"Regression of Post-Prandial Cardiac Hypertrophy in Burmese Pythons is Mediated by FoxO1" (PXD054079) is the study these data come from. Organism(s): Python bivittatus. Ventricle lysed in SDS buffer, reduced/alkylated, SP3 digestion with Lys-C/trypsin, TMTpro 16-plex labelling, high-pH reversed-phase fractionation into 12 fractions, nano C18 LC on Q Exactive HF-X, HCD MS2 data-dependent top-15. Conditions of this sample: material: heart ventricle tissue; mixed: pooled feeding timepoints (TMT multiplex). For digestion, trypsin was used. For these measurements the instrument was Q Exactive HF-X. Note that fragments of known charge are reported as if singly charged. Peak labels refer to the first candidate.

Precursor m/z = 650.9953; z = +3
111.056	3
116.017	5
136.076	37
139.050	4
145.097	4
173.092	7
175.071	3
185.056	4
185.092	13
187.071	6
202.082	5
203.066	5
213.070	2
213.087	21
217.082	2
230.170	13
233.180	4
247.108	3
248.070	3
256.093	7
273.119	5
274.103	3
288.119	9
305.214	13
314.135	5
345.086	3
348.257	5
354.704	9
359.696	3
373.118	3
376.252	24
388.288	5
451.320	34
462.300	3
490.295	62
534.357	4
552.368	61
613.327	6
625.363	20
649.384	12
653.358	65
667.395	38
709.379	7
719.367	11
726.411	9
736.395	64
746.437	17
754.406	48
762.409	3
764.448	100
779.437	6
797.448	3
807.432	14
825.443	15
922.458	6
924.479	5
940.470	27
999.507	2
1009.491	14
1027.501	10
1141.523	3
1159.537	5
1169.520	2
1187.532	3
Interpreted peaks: {"451.320": "y1 +K[+304.2071]", "552.368": "y2 +T", "667.395": "y3 +D", "764.448": "y4 +P", "924.479": "y5 +C[+57.0215]", "376.252": "b1 +[+304.2071]-A", "490.295": "b2 +N", "653.358": "b3 +Y", "754.406": "b4 +T", "825.443": "b5 +A", "940.470": "b6 +D", "1027.501": "b7 +S", "1187.532": "b8 +C[+57.0215]", "534.357": "y2-H2O", "649.384": "y3-H2O", "746.437": "y4-H2O", "736.395": "b4-H2O", "807.432": "b5-H2O", "922.458": "b6-H2O", "1009.491": "b7-H2O", "1169.520": "b8-H2O", "348.257": "a1", "462.300": "a2", "625.363": "a3", "726.411": "a4", "797.448": "a5", "999.507": "a7", "1159.537": "a8", "145.097": "internal-TA-CO", "173.092": "internal-TA", "175.071": "internal-DS-CO", "185.056": "internal-DS-H2O", "185.092": "internal-PD-CO", "187.071": "internal-AD", "203.066": "internal-DS", "213.087": "internal-PD", "217.082": "internal-DT", "248.070": "internal-SC[+57.0215]", "256.093": "internal-ADS-H2O", "274.103": "internal-ADS", "288.119": "internal-TAD", "314.135": "internal-PDT", "373.118": "internal-C[+57.0215]PD", "136.076": "immonium Y", "305.214": "tag ion"}
Peptide candidates:
* [+304.2071]-ANYTADSC[+57.0215]PDTK[+304.2071]	99%
Chemical formula: C70[13C]14H133N17[15N]4O29S
Monoisotopic mass: 1949.9650 Da
Error: -0.5 ppm
Protein: Titin (TTN, A0A9F5I8Y1)
Residues: 16457-16468
Neutral mass: 1949.964 Da
Stretches of unproven order: none